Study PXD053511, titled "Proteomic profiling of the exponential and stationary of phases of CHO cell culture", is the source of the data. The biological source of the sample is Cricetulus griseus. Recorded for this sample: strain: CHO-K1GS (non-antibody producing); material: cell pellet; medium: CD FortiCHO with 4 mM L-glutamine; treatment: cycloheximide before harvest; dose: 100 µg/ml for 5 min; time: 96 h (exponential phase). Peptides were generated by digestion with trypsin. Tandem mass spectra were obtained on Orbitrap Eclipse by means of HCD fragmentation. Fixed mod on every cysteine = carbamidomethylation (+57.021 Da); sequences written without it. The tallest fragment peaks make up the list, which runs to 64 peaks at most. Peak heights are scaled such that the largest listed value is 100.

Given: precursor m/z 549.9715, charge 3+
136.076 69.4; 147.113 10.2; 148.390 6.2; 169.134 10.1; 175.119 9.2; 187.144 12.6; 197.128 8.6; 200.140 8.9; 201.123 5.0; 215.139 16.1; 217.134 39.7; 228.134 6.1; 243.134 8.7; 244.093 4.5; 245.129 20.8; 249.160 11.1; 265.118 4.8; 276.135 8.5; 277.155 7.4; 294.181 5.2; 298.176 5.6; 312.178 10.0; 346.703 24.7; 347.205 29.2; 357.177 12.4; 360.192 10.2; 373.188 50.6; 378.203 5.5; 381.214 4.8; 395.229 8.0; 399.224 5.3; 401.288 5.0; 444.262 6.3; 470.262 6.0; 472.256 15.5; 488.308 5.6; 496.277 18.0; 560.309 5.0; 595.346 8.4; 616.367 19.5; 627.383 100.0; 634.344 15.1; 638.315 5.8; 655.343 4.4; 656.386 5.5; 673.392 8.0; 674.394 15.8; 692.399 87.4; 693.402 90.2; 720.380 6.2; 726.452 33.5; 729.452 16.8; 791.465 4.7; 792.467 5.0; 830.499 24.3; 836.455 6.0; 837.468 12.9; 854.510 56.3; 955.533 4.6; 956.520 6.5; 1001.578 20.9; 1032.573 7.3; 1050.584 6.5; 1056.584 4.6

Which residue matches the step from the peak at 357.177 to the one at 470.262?
The gap comes to 113.085. The residue that fits is leucine or isoleucine (L/I), residue mass 113.084.

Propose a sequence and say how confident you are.
LENLQGYTLQDLLK
Confidence: near certain, 99%

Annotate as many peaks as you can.
mz,ion
136.076,immonium Y
830.499,y7
616.367,y5
729.452,y6
215.139,a2
187.144,y3^2
357.177,b3
147.113,y1
243.134,b2
1032.573,y9-H2O
1050.584,y9
470.262,b4
638.315,b6-NH3
488.308,y4
655.343,b6
Probably co-isolated: LYTLVTYVPVTTFK [z=3] - b2 277.155, y2 294.181, b3 378.203, y3 395.229, y4 496.277, y5 595.346, y6 692.399, y7 791.465